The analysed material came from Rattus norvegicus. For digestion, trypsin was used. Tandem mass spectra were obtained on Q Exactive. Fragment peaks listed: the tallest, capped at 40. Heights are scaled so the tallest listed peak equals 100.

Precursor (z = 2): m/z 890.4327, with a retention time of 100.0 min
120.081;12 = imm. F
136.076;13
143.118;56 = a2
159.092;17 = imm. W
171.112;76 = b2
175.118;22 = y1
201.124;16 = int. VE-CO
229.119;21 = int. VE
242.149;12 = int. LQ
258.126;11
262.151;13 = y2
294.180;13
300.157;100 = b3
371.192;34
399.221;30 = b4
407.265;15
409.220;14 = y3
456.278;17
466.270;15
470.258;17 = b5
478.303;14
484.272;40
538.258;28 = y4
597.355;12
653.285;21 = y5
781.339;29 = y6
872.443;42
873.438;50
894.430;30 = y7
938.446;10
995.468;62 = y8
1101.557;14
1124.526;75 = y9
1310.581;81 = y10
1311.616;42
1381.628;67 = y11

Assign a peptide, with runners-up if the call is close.
AVEVAWETLQDEFSR
Certainty: very strong

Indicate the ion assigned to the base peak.
The peak at m/z 300.157 is the ion b3, which here means the first 3 residues (AVE), charge 1+.

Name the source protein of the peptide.
Dynamin-like GTPase OPA1, mitochondrial (Opa1, Q2TA68), residues 669 to 683.